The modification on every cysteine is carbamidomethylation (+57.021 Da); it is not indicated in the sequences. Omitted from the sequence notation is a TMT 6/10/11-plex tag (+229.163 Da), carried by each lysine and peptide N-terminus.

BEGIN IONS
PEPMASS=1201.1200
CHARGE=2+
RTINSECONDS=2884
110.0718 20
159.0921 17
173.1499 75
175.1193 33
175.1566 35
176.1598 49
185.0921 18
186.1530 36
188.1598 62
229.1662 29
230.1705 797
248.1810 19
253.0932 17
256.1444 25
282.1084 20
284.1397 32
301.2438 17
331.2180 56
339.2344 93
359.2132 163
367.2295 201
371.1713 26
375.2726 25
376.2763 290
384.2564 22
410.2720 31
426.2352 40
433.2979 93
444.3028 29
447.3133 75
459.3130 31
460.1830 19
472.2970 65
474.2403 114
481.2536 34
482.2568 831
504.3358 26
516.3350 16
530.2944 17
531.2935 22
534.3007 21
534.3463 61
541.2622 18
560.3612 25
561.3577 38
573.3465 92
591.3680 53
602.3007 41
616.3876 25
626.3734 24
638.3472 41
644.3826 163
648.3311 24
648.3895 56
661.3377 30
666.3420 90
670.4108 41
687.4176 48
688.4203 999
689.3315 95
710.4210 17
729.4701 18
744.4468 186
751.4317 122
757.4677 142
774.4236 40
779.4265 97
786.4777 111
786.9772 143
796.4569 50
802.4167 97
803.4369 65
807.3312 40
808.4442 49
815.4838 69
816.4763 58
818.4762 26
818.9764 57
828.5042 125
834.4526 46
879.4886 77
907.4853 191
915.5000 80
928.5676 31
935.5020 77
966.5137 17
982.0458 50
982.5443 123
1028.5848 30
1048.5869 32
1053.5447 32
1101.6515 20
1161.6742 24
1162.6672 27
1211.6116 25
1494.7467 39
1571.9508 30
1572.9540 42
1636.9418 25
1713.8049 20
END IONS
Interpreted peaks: 110.0718 is immonium H, 159.0921 is immonium W, 185.0921 is PS internal, 230.1705 is whole tag, 256.1444 is PW-CO internal, 284.1397 is PW internal, 339.2344 is a1, 367.2295 is b1, 371.1713 is PWS internal, 376.2763 is y1, 426.2352 is PSLQ internal, 447.3133 is y2, 482.2568 is b2, 516.3350 is y3-H2O, 534.3463 is y3, 591.3680 is y4, 638.3472 is a4, 648.3311 is b4-H2O, 666.3420 is b4, 670.4108 is y5-H2O, 688.4203 is y5, 751.4317 is a5, 779.4265 is b5, 879.4886 is a6, 907.4853 is b6, 966.5137 is y7, 1053.5447 is y8, 1211.6116 is y10, 1494.7467 is y12, 1713.8049 is b13
Suggested sequence: HDPSLQPWSASYDPGSAK
Posterior probability: 0.99
Modified residues: only the fixed ones; Formula: C102[13C]8H163N25[15N]2O33; Cleavages seen: 13 of 17; Source protein: Carbonic anhydrase 3 (Ca3, P16015); Location: 40-57; Species: Mus musculus; Order taken from the database: P3-S4, P7-W8, S9-A10, Y12-D13

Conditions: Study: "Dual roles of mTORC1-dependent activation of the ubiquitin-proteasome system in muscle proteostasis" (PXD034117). This sample is of Mus musculus origin. Enzyme used for proteolysis: trypsin. These spectra were measured on Q Exactive HF.